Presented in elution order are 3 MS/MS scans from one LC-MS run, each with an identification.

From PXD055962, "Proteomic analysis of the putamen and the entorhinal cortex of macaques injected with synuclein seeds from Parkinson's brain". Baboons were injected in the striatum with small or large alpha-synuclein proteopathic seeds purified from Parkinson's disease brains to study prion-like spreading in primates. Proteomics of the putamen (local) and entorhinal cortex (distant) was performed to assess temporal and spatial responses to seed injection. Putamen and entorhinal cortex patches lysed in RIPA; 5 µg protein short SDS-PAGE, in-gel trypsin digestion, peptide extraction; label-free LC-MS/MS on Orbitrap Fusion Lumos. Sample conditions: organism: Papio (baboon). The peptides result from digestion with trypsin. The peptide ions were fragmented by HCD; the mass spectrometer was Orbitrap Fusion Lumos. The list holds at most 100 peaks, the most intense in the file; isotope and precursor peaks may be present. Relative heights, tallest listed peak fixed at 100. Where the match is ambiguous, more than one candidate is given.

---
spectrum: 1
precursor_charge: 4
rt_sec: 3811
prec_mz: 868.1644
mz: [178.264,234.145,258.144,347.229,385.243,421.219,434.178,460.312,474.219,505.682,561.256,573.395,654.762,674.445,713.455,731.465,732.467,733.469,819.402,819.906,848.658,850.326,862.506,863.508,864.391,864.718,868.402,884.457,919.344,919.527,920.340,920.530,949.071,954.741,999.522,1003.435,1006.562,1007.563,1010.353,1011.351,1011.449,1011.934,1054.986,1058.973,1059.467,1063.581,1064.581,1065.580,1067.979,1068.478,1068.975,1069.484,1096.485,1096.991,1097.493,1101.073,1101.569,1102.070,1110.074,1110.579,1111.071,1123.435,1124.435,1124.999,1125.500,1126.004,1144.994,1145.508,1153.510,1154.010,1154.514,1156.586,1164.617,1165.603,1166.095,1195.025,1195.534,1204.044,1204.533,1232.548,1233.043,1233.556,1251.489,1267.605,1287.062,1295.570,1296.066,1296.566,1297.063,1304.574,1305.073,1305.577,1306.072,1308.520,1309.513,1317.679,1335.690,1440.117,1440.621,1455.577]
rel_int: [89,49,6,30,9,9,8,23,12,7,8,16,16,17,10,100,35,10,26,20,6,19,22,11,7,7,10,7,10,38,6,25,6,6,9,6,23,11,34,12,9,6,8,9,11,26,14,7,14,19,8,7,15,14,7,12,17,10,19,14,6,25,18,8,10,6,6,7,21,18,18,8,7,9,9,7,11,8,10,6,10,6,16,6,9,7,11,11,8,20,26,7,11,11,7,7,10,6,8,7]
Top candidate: KESESC[+71.0371]DC[+57.0215]LQGFQLTHSLGGGTGSGMGTLLISK, fairly high, 90%
PTMs: propionamide on C6 and carbamidomethylation on C8
Labelled peaks:
234.145,y2
258.144,b2
347.229,y3
385.243,GTLL internal
460.312,y4
474.219,b4
505.682,b8++
561.256,b5
573.395,y5
654.762,b11++
674.445,y6
713.455,y7-H2O
731.465,y7
732.467,y7 isotope
733.469,y7 2nd isotope
850.326,b7
862.506,y8
863.508,y8 isotope
919.527,y9
920.530,y9 isotope
999.522,y21-NH3++
1006.562,y10
1007.563,y10 isotope
1010.353,b8
1011.351,b8 isotope
1011.449,b17++
1058.973,b18-H2O++
1059.467,b18-H2O++ isotope
1063.581,y11
1064.581,y11 isotope
1065.580,y11 2nd isotope
1067.979,b18++
1068.478,b18++ isotope
1068.975,b18++ 2nd isotope
1069.484,b18++ 3rd isotope
1096.485,b19++
1096.991,b19++ isotope
1097.493,b19++ 2nd isotope
1101.073,y23-H2O++
1101.569,y23-H2O++ isotope
1102.070,y23-H2O++ 2nd isotope
1110.074,y23++
1110.579,y23++ isotope
1111.071,y23++ 2nd isotope
1123.435,b9
1124.435,b9 isotope
1124.999,b20++
1125.500,b20++ isotope
1126.004,b20++ 2nd isotope
1144.994,b21-NH3++
1153.510,b21++
1154.010,b21++ isotope
1154.514,b21++ 2nd isotope
1164.617,y12
1165.603,y24-NH3++
1166.095,y24-NH3++ isotope
1195.025,b22-H2O++
1195.534,b22-H2O++ isotope
1204.044,b22++
1232.548,b23++
1233.043,b23++ isotope
1251.489,b10
1295.570,b25-H2O++
1296.066,b25-H2O++ isotope
1296.566,b25-H2O++ 2nd isotope
1297.063,b25-H2O++ 3rd isotope
1304.574,b25++
1305.073,b25++ isotope
1305.577,b25++ 2nd isotope
1306.072,b25++ 3rd isotope
1308.520,b11
1309.513,b11 isotope
1317.679,y15-H2O
1335.690,y15
1440.117,b28-H2O++
1440.621,b28-H2O++ isotope
1455.577,b12

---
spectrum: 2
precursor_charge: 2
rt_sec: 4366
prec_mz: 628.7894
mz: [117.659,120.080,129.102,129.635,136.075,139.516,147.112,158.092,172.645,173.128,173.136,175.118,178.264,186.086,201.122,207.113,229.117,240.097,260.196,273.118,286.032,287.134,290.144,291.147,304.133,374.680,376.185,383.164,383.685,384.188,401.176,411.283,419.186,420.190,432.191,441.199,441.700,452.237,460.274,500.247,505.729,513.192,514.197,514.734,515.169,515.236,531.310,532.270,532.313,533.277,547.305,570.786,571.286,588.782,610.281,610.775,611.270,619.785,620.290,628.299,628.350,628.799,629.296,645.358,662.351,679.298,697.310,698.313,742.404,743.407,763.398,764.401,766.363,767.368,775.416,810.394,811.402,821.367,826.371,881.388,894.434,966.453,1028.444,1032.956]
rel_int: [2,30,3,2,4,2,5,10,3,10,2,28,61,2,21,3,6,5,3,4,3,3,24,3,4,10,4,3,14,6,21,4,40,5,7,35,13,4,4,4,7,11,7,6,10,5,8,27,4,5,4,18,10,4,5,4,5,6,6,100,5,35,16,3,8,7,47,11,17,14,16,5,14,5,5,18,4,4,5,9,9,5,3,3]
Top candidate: DLFDPIIEDR and an aluminium ion in place of three protons (+23.958 Da), position not fixed by the fragments, fairly high, 90%
Labelled peaks:
120.080,imm. F
158.092,y1-NH3
175.118,y1
201.122,a2
229.117,b2
273.118,y2-NH3
290.144,y2
291.147,y2 isotope
376.185,b3
401.176,y3-H2O
419.186,y3
420.190,y3 isotope
432.191,y7-H2O++
441.199,y7++
441.700,y7++ isotope
505.729,y8-H2O++
514.734,y8++
515.169,b4
515.236,y8++ isotope
532.270,y4
533.277,y4 isotope
619.785,prec-H2O++
620.290,prec-H2O++ isotope
645.358,y5
742.404,y6
743.407,y6 isotope
881.388,y7

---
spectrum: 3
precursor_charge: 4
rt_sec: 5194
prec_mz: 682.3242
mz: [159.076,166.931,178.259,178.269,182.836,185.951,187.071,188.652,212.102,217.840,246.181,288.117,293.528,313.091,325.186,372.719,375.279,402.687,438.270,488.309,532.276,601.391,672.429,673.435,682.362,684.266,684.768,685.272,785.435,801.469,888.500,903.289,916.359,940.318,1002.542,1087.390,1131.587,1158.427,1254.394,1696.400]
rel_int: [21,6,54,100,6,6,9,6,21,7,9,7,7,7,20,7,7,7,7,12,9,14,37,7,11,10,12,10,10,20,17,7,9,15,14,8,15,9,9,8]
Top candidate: DATNVGDEGGFAPNILENSEALELVK + an aluminium ion in place of three protons (+23.958 Da) (site open), fairly high, 90%
Labelled peaks:
159.076,a2
187.071,b2
246.181,y2
288.117,b3
325.186,PNI internal
438.270,PNIL internal
488.309,y4
601.391,y5
672.429,y6
673.435,y6 isotope
801.469,y7
888.500,y8
940.318,b10
1002.542,y9
1087.390,b11
1131.587,y10
1158.427,b12